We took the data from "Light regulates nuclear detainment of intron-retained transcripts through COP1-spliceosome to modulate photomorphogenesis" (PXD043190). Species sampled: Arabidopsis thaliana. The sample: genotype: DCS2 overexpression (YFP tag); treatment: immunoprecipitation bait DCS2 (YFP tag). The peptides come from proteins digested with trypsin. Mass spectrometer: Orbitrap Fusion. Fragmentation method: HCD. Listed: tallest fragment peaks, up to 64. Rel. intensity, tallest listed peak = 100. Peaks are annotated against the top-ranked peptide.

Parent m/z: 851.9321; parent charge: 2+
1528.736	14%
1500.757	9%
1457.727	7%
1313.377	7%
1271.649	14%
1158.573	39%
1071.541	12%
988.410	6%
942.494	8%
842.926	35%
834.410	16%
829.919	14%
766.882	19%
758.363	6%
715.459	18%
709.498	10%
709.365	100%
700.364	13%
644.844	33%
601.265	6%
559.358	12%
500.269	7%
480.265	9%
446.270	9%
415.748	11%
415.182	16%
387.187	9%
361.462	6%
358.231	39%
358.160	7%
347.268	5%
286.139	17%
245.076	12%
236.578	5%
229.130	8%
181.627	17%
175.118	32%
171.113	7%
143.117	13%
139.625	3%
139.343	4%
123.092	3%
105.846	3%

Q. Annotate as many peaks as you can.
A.
  175.12 y1
  446.27 y4
  559.36 y5
  715.46 y6
  415.75 y7^2+
  480.27 y8^2+
  644.84 y11^2+
  709.37 y12^2+
  766.88 y13^2+
  171.11 b2
  286.14 b3
  415.18 b4
  988.41 b9
  1457.73 b13
  1528.74 b14
  229.13 y2-NH3
  942.49 y8-NH3
  1071.54 y9-NH3
  1158.57 y10-NH3
  1271.65 y11-NH3
  700.36 y12-H2O^2+
  758.36 y13-NH3^2+
  143.12 a2
  387.19 a4
  1500.76 a14
  842.93 precursor-H2O^2+
  245.08 int. DE
  358.16 int. LDE

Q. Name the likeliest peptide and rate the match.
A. GLDELSEEDRLTVAR (0.99)

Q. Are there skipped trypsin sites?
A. 1, after R10.